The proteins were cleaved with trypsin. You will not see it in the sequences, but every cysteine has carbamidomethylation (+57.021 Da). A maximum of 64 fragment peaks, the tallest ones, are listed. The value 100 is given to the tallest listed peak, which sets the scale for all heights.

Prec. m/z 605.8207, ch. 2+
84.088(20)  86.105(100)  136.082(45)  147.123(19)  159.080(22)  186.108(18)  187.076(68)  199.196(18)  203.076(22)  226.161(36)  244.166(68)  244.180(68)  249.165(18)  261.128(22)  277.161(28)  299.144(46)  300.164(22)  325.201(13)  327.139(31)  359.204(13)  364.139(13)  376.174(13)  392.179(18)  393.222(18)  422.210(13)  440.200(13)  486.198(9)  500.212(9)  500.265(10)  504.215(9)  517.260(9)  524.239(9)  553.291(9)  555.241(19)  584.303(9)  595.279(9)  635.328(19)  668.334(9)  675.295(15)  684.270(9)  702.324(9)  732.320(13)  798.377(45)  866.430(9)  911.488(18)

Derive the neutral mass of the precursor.
1209.627 Da = 2 × (m/z − 1.00728).

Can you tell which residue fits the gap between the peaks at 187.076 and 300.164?
With a residue mass of 113.084, leucine or isoleucine (L/I) matches the gap of 113.088.

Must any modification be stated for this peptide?
No modification to report.

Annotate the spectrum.
159.080 [a2]; 187.076 [b2]; 244.166 [y2]; 300.164 [b3]; 359.204 [y3]; 392.179 [internal YID]; 555.241 [internal YYID]; 635.328 [y5]; 798.377 [y6]; 911.488 [y7]

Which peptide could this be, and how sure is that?
DALIYYIDPK (prob. 99%)

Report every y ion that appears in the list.
y2, y3, y5, y6 and y7.

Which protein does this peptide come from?
NAD-dependent protein deacylase (cobB, O25849, Helicobacter pylori), residues 187 to 196.

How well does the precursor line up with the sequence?
Referenced to the computed m/z of 605.8213, the error is -1.1 ppm.

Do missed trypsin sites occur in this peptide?
No.